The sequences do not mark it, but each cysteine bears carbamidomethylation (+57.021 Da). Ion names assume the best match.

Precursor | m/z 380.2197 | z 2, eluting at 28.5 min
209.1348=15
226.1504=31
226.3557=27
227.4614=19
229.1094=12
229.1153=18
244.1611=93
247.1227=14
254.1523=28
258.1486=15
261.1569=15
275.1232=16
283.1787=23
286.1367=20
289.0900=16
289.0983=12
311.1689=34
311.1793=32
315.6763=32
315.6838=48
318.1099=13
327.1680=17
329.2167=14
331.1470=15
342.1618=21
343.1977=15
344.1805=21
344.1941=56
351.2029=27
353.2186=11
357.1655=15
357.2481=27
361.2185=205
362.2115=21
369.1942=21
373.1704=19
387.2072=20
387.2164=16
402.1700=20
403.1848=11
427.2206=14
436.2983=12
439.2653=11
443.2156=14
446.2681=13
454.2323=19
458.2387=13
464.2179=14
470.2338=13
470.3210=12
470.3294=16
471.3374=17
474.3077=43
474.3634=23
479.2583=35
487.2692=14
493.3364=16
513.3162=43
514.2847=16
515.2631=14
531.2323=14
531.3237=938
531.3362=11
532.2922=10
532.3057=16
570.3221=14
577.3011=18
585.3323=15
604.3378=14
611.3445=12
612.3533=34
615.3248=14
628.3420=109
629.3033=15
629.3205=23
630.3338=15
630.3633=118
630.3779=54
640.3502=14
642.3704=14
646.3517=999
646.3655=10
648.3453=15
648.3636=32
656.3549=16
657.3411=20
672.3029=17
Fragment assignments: 361.2185 [y3 +SVR], 474.3077 [y4 +I], 531.3237 [y5 +G], 646.3517 [y6 +D], 229.1153 [b2 +LD], 286.1367 [b3 +G], 585.3323 [b6 +ISV], 344.1941 [y3-NH3], 513.3162 [y5-H2O], 628.3420 [y6-H2O], 629.3205 [y6-NH3], 258.1486 [a3], 373.1704 [int. DGIS]
Leading candidate: LDGISVR
Conf.: 99%
Mods: none
Chemical formula: C32H58N10O11
Theoretical neutral mass: 758.4287 Da
Precursor error: -5.0 ppm
Matched intensity: 62%
Bonds covered: 5 of 6
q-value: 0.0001
Protein match: glyceraldehyde-3-phosphate dehydrogenase (NAD(P)(+)) (phosphorylating) (NEF87_004364, A0ABY6HZS9)
Organism: Candidatus Lokiarchaeum
Stretches of unproven order: S5-V6
Likely interfering peptide: GACLLPK [z=2] - 289.0983 [b3], 357.2481 [y3], 470.3294 [y4], 515.2631 [b5], 630.3633 [y5]

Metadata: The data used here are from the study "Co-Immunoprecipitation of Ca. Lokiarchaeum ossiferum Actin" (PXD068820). This sample is of Candidatus Lokiarchaeum ossiferum origin. The sample: material: formaldehyde-crosslinked cell lysate; treatment: anti-Lokiactin antibody pull-down; extract: immunoprecipitation, on-bead digest. Digest: trypsin. Analysis was carried out on timsTOF HT.